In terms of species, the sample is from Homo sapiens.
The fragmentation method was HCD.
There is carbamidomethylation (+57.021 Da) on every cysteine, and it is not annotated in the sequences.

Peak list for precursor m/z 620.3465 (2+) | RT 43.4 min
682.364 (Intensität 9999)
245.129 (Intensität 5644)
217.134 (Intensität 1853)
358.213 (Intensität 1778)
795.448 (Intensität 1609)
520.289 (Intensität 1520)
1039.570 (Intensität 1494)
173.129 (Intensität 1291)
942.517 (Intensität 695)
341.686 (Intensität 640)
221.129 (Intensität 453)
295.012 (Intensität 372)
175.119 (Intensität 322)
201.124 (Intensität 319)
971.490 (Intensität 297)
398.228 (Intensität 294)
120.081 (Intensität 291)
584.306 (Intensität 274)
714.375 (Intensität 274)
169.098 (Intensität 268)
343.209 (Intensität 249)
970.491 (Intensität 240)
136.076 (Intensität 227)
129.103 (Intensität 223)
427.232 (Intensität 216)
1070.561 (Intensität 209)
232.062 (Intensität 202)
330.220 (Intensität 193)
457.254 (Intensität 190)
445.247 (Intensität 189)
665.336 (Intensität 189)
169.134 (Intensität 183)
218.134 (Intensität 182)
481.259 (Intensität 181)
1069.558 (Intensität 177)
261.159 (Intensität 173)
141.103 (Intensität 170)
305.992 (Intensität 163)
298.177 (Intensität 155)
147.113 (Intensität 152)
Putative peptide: SIPFIPQNPAR [almost certain, 99%]
PTMs: none; Calculated monoisotopic mass: 1238.6772 Da; Intensity explained: 88%; Backbone bonds with an ion: 7 of 10; Source protein: Nuclear RNA export factor 1 (NXF1, Q9UBU9); Location: 419-429; Taxon: Homo sapiens; Order not shown by the fragments: S1-I2, P6-Q7, P9-A10
Marked peaks: 120.081 = imm F, 141.103 = internal PA-CO, 169.098 = internal PA, 173.129 = a2, 175.119 = y1, 201.124 = b2, 217.134 = internal PF-CO, 245.129 = internal PF, 261.159 = internal FI, 298.177 = b3, 341.686 = y6^2, 343.209 = y3, 358.213 = internal IPF, 398.228 = y7^2, 427.232 = b4-H2O, 445.247 = b4, 457.254 = y4, 520.289 = y9^2, 665.336 = y6-NH3, 682.364 = y6, 795.448 = y7, 942.517 = y8, 1039.570 = y9